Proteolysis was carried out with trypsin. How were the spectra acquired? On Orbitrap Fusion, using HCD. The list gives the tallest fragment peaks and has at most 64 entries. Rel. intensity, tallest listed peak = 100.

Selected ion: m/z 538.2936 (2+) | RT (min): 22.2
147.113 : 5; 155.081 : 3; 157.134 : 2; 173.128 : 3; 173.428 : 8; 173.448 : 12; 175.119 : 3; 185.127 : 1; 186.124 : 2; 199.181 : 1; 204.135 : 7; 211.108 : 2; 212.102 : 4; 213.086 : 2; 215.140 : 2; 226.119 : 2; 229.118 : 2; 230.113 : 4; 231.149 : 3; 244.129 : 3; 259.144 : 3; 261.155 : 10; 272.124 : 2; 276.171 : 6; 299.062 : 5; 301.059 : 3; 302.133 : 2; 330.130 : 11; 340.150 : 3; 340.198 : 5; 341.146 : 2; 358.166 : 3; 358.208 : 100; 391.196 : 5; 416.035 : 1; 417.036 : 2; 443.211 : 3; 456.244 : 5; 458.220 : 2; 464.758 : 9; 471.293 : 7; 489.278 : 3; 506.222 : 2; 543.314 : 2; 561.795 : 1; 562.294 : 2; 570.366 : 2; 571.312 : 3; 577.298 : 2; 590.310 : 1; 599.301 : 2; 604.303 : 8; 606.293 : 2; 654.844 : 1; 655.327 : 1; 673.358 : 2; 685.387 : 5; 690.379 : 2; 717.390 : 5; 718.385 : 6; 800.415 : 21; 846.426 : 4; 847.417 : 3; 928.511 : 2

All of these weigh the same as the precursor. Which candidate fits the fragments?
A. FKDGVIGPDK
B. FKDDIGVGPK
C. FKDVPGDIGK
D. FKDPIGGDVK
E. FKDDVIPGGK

Chosen: E (FKDDVIPGGK). Compare the matched b and y ions: 8 for A, 9 for B, 8 for C, 7 for D and 14 for E.

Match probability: 99%
Fragment annotation: y1 (147.113) | y2 (204.135) | y3 (261.155) | y4 (358.208) | y5 (471.293) | y6 (570.366) | y7 (685.387) | y8 (800.415) | y9 (928.511) | y9++ (464.758) | b2 (276.171) | b3 (391.196) | b4 (506.222) | b6 (718.385) | y2-H2O (186.124) | y3-NH3 (244.129) | y4-H2O (340.198) | y9-NH3++ (456.244) | b2-NH3 (259.144) | a6 (690.379) | internal-PG (155.081) | internal-PGG (212.102) | internal-DDV (330.130) | internal-DDVI (443.211)